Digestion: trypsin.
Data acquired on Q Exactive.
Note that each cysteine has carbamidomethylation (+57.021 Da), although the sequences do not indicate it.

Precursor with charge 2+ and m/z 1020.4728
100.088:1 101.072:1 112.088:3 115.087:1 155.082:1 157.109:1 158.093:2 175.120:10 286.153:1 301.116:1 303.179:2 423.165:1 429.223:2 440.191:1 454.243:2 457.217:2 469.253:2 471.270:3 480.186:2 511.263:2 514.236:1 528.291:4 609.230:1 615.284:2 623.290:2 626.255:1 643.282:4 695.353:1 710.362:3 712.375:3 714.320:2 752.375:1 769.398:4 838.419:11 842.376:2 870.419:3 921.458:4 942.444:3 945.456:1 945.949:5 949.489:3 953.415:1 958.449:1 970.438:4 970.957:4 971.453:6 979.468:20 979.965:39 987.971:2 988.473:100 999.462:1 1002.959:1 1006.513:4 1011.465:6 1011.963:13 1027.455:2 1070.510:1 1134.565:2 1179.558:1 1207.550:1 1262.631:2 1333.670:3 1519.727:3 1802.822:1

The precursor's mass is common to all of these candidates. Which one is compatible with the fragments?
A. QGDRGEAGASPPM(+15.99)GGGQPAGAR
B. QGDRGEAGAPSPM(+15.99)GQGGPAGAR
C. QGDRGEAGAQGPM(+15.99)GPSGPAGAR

It's C: QGDRGEAGAQGPM(+15.99)GPSGPAGAR.

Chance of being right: 99%
Annotated peaks: 101.072 a1, 112.088 imm R-17, 157.109 y1-18, 158.093 a2, 175.120 y1, 286.153 y3-17, 301.116 b3, 303.179 y3, 429.223 a4, 440.191 b4-17, 454.243 y5-17, 457.217 b4, 471.270 y5, 511.263 y6-17, 514.236 b5, 528.291 y6, 615.284 a6, 626.255 b6-17, 643.282 b6, 695.353 y8-17, 712.375 y8, 714.320 b7, 752.375 y9-17, 769.398 y9, 838.419 y19-64^2, 842.376 b9, 870.419 y19^2, 942.444 a10, 949.489 y11-64, 953.415 b10-17, 970.438 b10, 988.473 precursor-64^2, 999.462 a11, 1006.513 y12-64, 1011.465 precursor-18^2, 1011.963 precursor-17^2, 1027.455 b11, 1070.510 y12, 1134.565 y13-64, 1207.550 b13-64, 1262.631 y15-64, 1333.670 y16-64, 1519.727 y18-64